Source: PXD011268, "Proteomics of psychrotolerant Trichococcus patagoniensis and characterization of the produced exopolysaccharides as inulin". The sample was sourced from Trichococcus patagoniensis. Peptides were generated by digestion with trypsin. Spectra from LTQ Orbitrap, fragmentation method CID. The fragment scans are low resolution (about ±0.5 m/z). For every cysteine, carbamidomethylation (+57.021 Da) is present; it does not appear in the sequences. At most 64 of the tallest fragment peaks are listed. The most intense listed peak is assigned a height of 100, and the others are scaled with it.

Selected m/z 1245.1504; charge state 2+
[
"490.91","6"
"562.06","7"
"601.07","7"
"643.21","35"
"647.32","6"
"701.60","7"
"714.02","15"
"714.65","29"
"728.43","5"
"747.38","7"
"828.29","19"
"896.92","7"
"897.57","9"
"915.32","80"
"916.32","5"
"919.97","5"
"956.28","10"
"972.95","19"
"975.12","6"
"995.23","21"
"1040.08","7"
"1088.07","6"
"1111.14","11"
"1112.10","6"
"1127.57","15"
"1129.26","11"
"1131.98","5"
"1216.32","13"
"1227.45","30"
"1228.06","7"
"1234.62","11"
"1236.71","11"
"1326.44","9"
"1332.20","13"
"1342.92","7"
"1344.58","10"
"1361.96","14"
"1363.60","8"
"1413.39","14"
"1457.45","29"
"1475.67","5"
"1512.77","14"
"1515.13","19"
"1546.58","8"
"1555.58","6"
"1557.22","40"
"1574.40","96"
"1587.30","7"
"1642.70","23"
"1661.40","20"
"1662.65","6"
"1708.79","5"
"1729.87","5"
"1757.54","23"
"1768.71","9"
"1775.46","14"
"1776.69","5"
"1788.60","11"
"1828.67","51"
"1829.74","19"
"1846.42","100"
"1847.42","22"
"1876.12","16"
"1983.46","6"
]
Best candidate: ELAEQLYQTASQLVSNAPEEIR
Match confidence: 90%
Mods: none
Formula: C107H173N29O39
Theoretical neutral mass: 2488.2445 Da
Matched intensity: 45%
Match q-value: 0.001
Protein: DEAD-box ATP-dependent RNA helicase CshB (cshB, A0A2T5ILC8)
Protein positions: 80-101
Observed mass: 2488.286 Da
Order not fixed by the main ion series: E1-Y7, A10-S11, P18-R22
Peak labels: 643.21 y5, 714.02 y6, 828.29 y7, 915.32 y8, 1127.57 y10, 1413.39 y13, 1642.70 y15, 975.12 b8, 1234.62 b11, 1475.67 b13, 1574.40 b14, 1788.60 y16-NH3, 1129.26 b10-H2O, 1216.32 b11-H2O, 1344.58 b12-H2O, 1457.45 b13-H2O, 1757.54 b16-H2O, 1828.67 b17-H2O, 1546.58 a14, 916.32 y8 isotope